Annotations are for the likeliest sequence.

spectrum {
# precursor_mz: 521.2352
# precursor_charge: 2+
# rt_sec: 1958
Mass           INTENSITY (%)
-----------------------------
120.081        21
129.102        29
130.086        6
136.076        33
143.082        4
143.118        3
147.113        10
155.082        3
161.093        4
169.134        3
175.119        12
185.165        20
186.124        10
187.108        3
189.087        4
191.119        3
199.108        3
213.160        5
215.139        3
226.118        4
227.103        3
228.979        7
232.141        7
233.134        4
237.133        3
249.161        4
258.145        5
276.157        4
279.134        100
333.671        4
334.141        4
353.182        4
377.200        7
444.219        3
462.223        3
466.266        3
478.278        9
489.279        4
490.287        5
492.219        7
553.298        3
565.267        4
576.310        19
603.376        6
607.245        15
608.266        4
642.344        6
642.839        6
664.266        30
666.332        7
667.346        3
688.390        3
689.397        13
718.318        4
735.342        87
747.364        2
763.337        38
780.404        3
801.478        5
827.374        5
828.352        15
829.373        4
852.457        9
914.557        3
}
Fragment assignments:
279.13 → y2
828.35 → y7
377.20 → b3
492.22 → b4
607.25 → b5
664.27 → b6
763.34 → b7
735.34 → a7
136.08 → imm Y
Sequence: RGYDDGVPY
Confidence: firm, 98%
Molecular formula: C46H64N12O16
Precursor mass error: -0.5 ppm
Cleavages seen: 6 of 8
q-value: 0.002
Termini: one end was not made by the enzyme
Stretches of unproven order: R1-G2, P8-Y9

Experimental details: The sample: organism: Metallosphaera javensis; material: whole cells; treatment: none (host monoculture). The peptides come from proteins digested with trypsin. Mass spectrometer Orbitrap Exploris 480, fragmentation HCD.